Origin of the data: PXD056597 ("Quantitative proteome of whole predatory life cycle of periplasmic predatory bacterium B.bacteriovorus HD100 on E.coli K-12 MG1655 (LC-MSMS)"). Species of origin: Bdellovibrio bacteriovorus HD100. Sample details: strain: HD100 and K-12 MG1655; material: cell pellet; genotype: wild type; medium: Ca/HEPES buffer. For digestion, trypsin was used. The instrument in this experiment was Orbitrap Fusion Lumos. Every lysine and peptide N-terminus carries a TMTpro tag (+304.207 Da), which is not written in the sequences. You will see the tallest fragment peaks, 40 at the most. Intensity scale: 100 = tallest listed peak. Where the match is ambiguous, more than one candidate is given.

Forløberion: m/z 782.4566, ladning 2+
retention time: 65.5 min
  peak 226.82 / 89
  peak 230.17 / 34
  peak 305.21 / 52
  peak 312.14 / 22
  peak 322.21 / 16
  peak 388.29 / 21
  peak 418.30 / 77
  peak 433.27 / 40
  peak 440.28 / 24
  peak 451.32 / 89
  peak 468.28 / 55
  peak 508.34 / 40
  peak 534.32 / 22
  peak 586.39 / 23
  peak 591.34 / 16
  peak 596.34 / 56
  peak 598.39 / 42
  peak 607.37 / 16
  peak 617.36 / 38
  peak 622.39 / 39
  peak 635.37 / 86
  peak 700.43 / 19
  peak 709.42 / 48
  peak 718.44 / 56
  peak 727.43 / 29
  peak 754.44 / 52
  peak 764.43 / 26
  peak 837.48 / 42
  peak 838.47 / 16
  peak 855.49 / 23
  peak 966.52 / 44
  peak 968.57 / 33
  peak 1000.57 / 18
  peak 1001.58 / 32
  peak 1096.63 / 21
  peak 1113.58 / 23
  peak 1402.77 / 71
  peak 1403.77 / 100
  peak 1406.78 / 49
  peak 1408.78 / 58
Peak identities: 305.21 tag ion, 440.28 a1, 451.32 y1, 468.28 b1, 596.34 b2, 598.39 y2, 709.42 b3, 727.43 y3, 837.48 b4, 838.47 y4-NH3, 855.49 y4, 966.52 b5, 968.57 y5, 1096.63 y6, 1113.58 b6
Best candidate: YQLQEFK
Probability correct: 0.99
Modifications: only the fixed ones
Theoretical neutral mass: 1562.8954 Da
Mass error: +2.1 ppm
Share of listed intensity explained: 36%
Cleavages seen: 6 of 6
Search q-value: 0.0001
From protein: Phospholipid/glycerol acyltransferase domain-containing protein (Bd2719, Q6MJQ1)
Residues: 144-150
Neutral mass: 1562.899 Da
Order not shown by the fragments: none
Looks chimeric with: LPAGGQATPMTYEVNGK (3+), giving 508.34 y2, 586.39 b3, 622.39 y3, 700.43 b5, 1000.57 b8